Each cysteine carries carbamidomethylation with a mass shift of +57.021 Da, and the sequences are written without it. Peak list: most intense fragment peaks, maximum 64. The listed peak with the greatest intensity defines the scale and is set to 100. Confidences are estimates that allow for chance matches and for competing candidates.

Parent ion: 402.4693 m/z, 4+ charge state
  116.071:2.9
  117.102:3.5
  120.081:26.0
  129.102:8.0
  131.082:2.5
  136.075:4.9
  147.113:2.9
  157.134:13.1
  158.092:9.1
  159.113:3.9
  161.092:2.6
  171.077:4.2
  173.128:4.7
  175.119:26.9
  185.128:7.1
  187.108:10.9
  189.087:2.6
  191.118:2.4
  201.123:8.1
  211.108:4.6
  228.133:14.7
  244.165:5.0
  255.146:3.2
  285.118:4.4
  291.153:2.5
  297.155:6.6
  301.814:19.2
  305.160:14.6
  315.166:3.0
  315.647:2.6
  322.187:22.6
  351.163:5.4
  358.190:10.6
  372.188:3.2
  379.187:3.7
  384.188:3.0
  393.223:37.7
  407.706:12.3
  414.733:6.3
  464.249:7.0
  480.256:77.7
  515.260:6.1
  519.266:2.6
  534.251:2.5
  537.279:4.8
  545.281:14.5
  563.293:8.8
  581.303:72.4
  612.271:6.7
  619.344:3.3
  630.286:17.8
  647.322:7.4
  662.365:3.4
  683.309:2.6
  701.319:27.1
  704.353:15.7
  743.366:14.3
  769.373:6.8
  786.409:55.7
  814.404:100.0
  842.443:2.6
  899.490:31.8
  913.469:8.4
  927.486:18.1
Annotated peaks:
814.404 → b(7)
480.256 → y(4)
581.303 → y(5)
786.409 → a(7)
393.223 → y(3)
899.490 → a(8)
175.119 → y(1)
120.081 → imm. F
322.187 → y(2)
927.486 → b(8)
630.286 → b(5)
305.160 → y(2)-NH3
743.366 → b(6)
157.134 → int. IA-CO
407.706 → b(7)++
158.092 → y(1)-NH3
563.293 → y(5)-H2O
201.123 → int. VT
185.128 → int. IA
464.249 → b(8)++
612.271 → b(5)-H2O
515.260 → b(4)
173.128 → int. VT-CO
171.077 → int. TS-H2O
662.365 → y(6)-H2O
372.188 → b(6)++
315.647 → b(5)++
189.087 → int. TS
161.092 → int. TS-CO
291.153 → y(5)++
Likeliest peptide: RKDDDIAIVTSAFR [confident, 99%]
PTMs: none
Elemental formula: C69H115N21O23
Precursor error: +0.4 ppm
Backbone bonds with an ion: 10 of 13
Protein match: xanthine dehydrogenase (SMACR_04084, A0A8S8ZLZ7)
Residues: 461-474
Organism: Sordaria macrospora
Neutral mass: 1605.848 Da

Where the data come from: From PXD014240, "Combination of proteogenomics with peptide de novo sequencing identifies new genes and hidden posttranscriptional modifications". Species sampled: Sordaria macrospora. Experimental condition: strain: R19027 (wild type); genotype: wild type; genome: PRJNA391581; material: mycelium; time: 7 days; medium: BMM liquid medium; method: trypsin digestion, pH 8. Peptides were produced with trypsin as the protease.